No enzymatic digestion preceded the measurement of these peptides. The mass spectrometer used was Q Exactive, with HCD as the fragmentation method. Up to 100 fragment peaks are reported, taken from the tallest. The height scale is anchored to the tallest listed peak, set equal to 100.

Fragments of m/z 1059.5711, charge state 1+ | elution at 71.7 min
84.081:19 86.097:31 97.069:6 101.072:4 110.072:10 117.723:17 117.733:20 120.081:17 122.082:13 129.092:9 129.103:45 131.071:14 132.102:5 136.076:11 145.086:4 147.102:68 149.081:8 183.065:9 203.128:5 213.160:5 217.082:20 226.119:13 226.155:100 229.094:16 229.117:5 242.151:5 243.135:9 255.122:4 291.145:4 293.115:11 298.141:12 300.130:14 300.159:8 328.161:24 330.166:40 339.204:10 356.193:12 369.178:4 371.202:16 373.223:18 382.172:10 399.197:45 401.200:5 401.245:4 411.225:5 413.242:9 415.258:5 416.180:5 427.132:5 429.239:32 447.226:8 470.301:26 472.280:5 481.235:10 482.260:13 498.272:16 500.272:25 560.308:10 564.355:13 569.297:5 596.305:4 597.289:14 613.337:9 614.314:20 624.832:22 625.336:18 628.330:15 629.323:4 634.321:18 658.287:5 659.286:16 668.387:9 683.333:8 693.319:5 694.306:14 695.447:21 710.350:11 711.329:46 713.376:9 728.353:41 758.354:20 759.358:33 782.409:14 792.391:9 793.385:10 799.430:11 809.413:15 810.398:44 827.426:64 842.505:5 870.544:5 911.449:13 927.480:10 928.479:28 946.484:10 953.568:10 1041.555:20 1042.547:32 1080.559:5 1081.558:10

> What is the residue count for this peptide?
10 residues long.

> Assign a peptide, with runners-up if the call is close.
SELVANNVTL (0.99)

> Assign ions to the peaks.
b8 at 827.426 | b7-NH3 at 711.329 | VANN internal at 399.197 | b8-NH3 at 810.398 | b7 at 728.353 | b3 at 330.166 | precursor-NH3 at 1042.547 | b4 at 429.239 | L/I immonium at 86.097 | b9 at 928.479 | b5 at 500.272 | NNV internal at 328.161 | precursor-H2O at 1041.555 | b2 at 217.082 | b6 at 614.314 | b8-H2O at 809.413 | b6-NH3 at 597.289 | ANN internal at 300.130 | b5-H2O at 482.260 | b9-NH3 at 911.449 | b7-H2O at 710.350 | a8 at 799.430 | y5 at 560.308 | ELVA internal at 413.242 | y6-H2O at 613.337 | y7-NH3 at 713.376 | a5 at 472.280 | y1 at 132.102 | b6-H2O at 596.305

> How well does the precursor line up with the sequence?
Using the theoretical m/z of 1059.5681, one obtains an error of +2.9 ppm.